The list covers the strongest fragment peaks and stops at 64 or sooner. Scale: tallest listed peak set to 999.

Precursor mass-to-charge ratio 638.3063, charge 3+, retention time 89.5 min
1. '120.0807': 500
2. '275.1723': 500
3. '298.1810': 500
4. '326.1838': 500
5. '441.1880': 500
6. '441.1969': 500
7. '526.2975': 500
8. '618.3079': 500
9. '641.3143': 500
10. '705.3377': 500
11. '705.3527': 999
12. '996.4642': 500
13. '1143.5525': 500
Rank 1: ESPDLDIFSGFSLDDQK (confidence 0.90)
Mods: none | Calculated mass: 1911.8738 Da | Mass error: +12.2 ppm | Matched intensity: 50% | Bond coverage: 5 of 16 | From protein: Phosphodiesterase (CHLRE_13g603000v5, A0A2K3D180) | Organism: Chlamydomonas reinhardtii | Order not shown by the fragments: E1-I7, S9-F11, L13-D15, Q16-K17
Ion assignments:
1. '120.0807': 500 = imm F
2. '275.1723': 500 = y2
3. '298.1810': 500 = ?
4. '326.1838': 500 = ?
5. '441.1880': 500 = ?
6. '441.1969': 500 = PDLD internal
7. '526.2975': 500 = ?
8. '618.3079': 500 = y5
9. '641.3143': 500 = ?
10. '705.3377': 500 = y6
11. '705.3527': 999 = ?
12. '996.4642': 500 = y9
13. '1143.5525': 500 = y10

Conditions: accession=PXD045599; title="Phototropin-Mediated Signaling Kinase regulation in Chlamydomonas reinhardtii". The origin of the sample is Chlamydomonas reinhardtii. Phosphoproteomics of Chlamydomonas reinhardtii wild type and phototropin mutant cells to find kinases in the phototropin signaling pathway. Cells were dark acclimated and then exposed to blue light. Cleaved with trypsin. Instrument = TripleTOF 5600.